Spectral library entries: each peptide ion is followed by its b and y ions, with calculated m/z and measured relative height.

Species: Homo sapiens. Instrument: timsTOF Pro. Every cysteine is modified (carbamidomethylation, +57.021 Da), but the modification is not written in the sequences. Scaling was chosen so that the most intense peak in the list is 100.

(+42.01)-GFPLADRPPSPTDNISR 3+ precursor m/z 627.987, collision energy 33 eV
457.245 61 b4
697.341 30 b13 2+
705.353 27 y6
818.426 43 y15 2+
889.437 48 y8
896.462 100 b8
986.490 20 y9
1083.543 28 y10

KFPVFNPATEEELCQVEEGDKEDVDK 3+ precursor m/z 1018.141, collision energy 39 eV
582.257 85 y10 2+
848.400 85 y7
905.421 56 y8
1002.541 21 b9
1131.583 47 b10
1160.510 83 y20 2+
1160.526 8 b20 2+
1163.506 49 y10
1291.066 53 y22 2+
1396.142 100 b24 2+

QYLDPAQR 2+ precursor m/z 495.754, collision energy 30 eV
374.215 60 y3
471.267 31 y4
586.294 100 y5
699.378 79 y6
862.442 59 y7

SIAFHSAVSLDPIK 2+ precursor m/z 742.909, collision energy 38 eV
357.250 51 y3
419.229 77 b4
556.288 44 b5
643.320 76 b6
672.393 75 y6
714.357 43 b7
771.461 40 y7
813.425 21 b8
842.498 66 y8
929.530 59 y9
1066.589 100 y10
1128.568 23 b11
1213.658 17 y11
1284.695 33 y12

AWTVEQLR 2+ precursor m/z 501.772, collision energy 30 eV
258.124 32 b2
359.171 29 b3
416.262 29 y3
545.304 53 y4
644.373 93 y5
715.341 22 b6
745.420 100 y6
931.500 20 y7

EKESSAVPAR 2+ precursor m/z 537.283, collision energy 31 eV
258.145 33 b2
343.209 63 y3
387.187 68 b3
442.277 41 y4
513.314 100 y5
600.346 24 y6
828.410 32 b8

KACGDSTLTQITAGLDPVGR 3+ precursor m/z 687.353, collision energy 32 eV
417.191 36 b4
417.195 31 b8 2+
428.262 92 y4
467.719 32 b9 2+
531.748 39 b10 2+
532.218 16 b5
543.289 38 y5
619.250 24 b6
638.814 73 b12 2+
656.373 37 y6
713.394 100 y7
720.298 45 b7
784.431 59 y8
833.382 14 b8
885.479 49 y9
934.430 36 b9
998.563 37 y10
1062.488 33 b10
1175.573 19 b11

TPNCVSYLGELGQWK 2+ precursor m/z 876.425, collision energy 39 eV
473.181 100 b4
518.272 82 y4
572.250 58 b5
631.356 42 y5
659.282 41 b6
760.399 69 y6
817.420 56 y7
822.345 65 b7
930.504 68 y8
935.429 7 b8
1093.568 59 y9
1180.600 39 y10
1279.668 35 y11